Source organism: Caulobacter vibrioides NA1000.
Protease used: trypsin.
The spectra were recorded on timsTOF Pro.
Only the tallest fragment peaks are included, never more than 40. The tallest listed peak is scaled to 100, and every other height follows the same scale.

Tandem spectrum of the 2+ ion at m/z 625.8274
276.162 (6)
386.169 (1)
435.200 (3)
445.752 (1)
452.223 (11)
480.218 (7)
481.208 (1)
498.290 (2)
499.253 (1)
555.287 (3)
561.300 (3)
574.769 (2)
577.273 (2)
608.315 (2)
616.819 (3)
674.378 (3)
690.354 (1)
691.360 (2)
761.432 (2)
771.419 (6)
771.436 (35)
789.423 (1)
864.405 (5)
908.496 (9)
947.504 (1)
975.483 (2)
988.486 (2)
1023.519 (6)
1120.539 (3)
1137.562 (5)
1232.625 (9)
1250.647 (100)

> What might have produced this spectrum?
- LNDHPLVGETR | 99%

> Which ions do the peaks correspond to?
{"y2": 276.162, "y8-H2O^2": 445.752, "a4": 452.223, "b4": 480.218, "y5": 561.300, "b5": 577.273, "precursor-H2O^2": 616.819, "y6": 674.378, "b6": 690.354, "a7": 761.432, "b7-H2O": 771.419, "y7": 771.436, "b7": 789.423, "y8": 908.496, "b9": 975.483, "y9": 1023.519, "y10-NH3": 1120.539, "y10": 1137.562, "precursor": 1250.647}